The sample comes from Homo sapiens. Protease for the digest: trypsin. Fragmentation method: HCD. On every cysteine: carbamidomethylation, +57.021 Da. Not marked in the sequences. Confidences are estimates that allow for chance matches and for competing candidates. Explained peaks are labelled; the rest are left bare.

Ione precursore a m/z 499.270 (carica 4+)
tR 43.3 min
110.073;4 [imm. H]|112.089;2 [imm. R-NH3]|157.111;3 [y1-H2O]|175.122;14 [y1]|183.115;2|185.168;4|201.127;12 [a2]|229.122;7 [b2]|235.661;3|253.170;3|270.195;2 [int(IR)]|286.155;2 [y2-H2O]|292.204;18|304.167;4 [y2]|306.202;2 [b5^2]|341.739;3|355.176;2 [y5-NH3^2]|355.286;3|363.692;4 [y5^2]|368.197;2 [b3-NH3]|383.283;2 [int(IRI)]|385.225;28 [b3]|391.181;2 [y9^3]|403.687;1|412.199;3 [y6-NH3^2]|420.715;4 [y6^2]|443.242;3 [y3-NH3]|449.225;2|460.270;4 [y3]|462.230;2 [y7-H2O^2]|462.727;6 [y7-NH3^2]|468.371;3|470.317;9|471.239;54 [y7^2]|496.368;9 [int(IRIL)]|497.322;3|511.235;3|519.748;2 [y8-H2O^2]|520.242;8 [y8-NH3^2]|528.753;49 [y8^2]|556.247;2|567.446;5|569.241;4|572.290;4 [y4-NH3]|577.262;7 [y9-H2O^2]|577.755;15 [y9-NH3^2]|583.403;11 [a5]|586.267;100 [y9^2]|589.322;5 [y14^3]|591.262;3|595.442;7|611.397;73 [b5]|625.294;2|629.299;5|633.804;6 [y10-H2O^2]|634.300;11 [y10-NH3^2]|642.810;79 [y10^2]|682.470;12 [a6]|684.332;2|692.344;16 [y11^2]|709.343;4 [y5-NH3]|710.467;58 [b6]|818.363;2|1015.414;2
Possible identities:
  DIRILVLDDTNHERER	0.99
PTMs: none
Monoisotopic mass: 1993.0341 Da
Intensity explained: 87%
Bond coverage: 12 of 15
Source protein: 2',3'-cyclic-nucleotide 3'-phosphodiesterase (CNP, P09543)
Position in protein: 115-130
Protein's organism: Homo sapiens
Measured neutral mass: 1993.051 Da
Residues whose order the peaks leave open: D1-I2, H12-E13